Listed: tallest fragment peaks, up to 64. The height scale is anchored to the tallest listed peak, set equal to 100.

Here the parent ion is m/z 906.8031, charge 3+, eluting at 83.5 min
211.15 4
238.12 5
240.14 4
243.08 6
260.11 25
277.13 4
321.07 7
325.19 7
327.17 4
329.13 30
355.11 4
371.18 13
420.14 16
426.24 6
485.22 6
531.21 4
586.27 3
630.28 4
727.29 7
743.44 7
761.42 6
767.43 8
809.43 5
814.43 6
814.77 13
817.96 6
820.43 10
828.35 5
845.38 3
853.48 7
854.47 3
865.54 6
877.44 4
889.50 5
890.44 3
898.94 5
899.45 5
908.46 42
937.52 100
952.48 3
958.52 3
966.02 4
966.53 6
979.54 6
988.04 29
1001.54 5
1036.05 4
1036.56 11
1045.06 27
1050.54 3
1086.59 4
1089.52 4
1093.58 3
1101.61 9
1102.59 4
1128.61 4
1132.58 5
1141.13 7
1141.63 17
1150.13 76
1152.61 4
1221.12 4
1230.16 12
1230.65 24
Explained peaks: 743.44 (y7) | 767.43 (y14^2) | 817.96 (y15^2 +T) | 853.48 (y16^2 +A) | 937.52 (y18^2 +PA) | 988.04 (y19^2 +T) | 1045.06 (y20^2 +N) | 1101.61 (y21^2 +L) | 1150.13 (y22^2 +P) | 1230.16 (y23^2 +C(cam)) | 820.43 (y23^3) | 260.11 (b2 +VC(cam)) | 420.14 (b3 +C(cam)) | 630.28 (b5 +PL) | 809.43 (y15-17^2) | 979.54 (y19-17^2) | 1036.05 (y20-18^2) | 1036.56 (y20-17^2) | 1141.13 (y22-18^2) | 1141.63 (y22-17^2) | 727.29 (b6-17) | 828.35 (b7-17) | 211.15 (PL internal) | 240.14 (PAA internal) | 321.07 (C(cam)C(cam) internal) | 325.19 (PLN internal) | 371.18 (C(cam)PL internal) | 426.24 (PLNT internal) | 531.21 (C(cam)C(cam)PL internal) | 1230.65 (y23^2+i)
Proposed sequence: VC(cam)C(cam)PLNTPAATGTLEFSRPVTVTAR (0.90)
Calculated mass: 2717.3629 Da; Backbone bonds with an ion: 10 of 24; Protein match: Peroxinectin, putative (IscW_ISCW007552, B7PUM7); Organism: Ixodes scapularis

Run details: The study's record names Ixodes scapularis and Oryctolagus cuniculus. The study identifies proteins forming the inner core layer of Ixodes scapularis attachment cement, aiming to find targets whose disruption would prevent tick feeding. Cement was isolated by laser-capture microdissection from cryosections of rabbit skin biopsies at sites where adult female ticks had been attached for 6 h or 24 h, and proteins were identified by LC-MS/MS, with unfed tick mouthparts used for comparison. The sample: extract: urea protein extract, trypsin digest. Protein digestion was performed with trypsin. Data acquired on Q Exactive HF.